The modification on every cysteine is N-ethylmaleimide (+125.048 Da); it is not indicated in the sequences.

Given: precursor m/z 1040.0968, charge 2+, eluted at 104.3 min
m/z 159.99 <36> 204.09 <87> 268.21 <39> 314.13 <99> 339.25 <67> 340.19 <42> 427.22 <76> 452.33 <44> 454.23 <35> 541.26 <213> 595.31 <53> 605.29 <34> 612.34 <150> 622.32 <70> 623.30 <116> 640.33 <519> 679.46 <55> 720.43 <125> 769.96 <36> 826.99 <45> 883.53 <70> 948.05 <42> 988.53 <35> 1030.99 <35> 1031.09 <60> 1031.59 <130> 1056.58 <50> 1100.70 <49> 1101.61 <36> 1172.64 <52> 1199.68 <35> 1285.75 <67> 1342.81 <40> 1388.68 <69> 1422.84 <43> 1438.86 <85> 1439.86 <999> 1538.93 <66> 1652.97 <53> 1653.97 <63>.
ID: SPELNVPGNAGLK(+8)DQVLALK(+8)
Reliability: 0.99
Modifications: a heavy SILAC label on K13 and a heavy SILAC label on K20
Elemental formula: C79[13C]12H155N21[15N]4O29
Calculated monoisotopic mass: 2078.1707 Da
Mass error: +4.0 ppm
Intensity explained: 83%
Bonds covered: 11 of 19
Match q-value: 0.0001
Species: Drosophila melanogaster
Order taken from the database: S1-P2, G8-A10, G11-D14, Q15-V16, L19-K20
Assignments:
m/z 159.99 <36> [unassigned] 204.09 <87> [unassigned] 268.21 <39> [y2] 314.13 <99> [b3] 339.25 <67> [y3] 340.19 <42> [internal PEL] 427.22 <76> [b4] 452.33 <44> [y4] 454.23 <35> [internal PELN] 541.26 <213> [b5] 595.31 <53> [unassigned] 605.29 <34> [unassigned] 612.34 <150> [a6] 622.32 <70> [b6-H2O] 623.30 <116> [b6-NH3] 640.33 <519> [b6] 679.46 <55> [y6] 720.43 <125> [y14^2] 769.96 <36> [y15^2] 826.99 <45> [y16^2] 883.53 <70> [y17^2] 948.05 <42> [y18^2] 988.53 <35> [unassigned] 1030.99 <35> [unassigned] 1031.09 <60> [precursor-H2O^2] 1031.59 <130> [precursor-NH3^2] 1056.58 <50> [unassigned] 1100.70 <49> [y10] 1101.61 <36> [unassigned] 1172.64 <52> [unassigned] 1199.68 <35> [unassigned] 1285.75 <67> [unassigned] 1342.81 <40> [y13] 1388.68 <69> [unassigned] 1422.84 <43> [y14-NH3] 1438.86 <85> [unassigned] 1439.86 <999> [y14] 1538.93 <66> [y15] 1652.97 <53> [y16] 1653.97 <63> [y16 13C].

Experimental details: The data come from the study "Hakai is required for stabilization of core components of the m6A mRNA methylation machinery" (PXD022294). Organism(s): Drosophila melanogaster. Recorded for this sample: strain: S2R+; material: cells; silac mix: Hakai knockdown (heavy) vs lacZ control knockdown (light), forward. The enzyme used for digestion was trypsin. The spectra come from Q Exactive Plus, and fragmentation was by HCD.